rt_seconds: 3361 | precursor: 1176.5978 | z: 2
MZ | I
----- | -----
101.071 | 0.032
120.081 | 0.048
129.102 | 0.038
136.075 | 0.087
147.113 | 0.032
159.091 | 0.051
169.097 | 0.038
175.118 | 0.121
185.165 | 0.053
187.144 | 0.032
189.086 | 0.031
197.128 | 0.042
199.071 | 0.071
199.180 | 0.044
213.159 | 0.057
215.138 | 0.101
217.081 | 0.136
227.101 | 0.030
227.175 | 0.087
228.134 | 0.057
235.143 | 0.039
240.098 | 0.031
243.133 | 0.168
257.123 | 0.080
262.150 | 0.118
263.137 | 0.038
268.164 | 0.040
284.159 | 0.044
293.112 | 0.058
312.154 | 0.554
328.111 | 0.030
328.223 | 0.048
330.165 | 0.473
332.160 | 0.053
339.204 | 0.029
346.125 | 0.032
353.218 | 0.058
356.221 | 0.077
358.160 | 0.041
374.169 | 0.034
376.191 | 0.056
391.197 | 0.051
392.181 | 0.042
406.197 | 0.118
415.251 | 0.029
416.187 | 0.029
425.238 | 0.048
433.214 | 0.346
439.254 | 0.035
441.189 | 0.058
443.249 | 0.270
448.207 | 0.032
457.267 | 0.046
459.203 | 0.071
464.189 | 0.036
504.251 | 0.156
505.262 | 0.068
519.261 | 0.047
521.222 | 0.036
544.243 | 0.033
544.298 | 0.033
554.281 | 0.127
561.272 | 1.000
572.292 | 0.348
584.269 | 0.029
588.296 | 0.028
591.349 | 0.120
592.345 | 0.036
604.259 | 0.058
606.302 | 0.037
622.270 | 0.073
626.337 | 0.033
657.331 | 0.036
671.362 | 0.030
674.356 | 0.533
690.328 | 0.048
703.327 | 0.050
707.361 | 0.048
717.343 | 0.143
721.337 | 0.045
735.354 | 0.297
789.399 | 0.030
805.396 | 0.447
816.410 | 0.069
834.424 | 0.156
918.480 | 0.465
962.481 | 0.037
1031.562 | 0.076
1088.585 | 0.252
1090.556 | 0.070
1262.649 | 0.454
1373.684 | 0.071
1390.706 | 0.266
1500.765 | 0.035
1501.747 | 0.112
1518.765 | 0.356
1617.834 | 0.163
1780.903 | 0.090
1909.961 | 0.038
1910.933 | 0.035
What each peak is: none
Candidate peptides: unidentified

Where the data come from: The sample analysed here came from Prorocentrum donghaiense. Sample details: material: cells (field phytoplankton); setting: coastal sea, dinoflagellate bloom area; extract: tryptic peptides, high-pH reversed-phase fraction. enzyme=trypsin. Mass spectrometer: Q Exactive HF. Fragmentation method: HCD.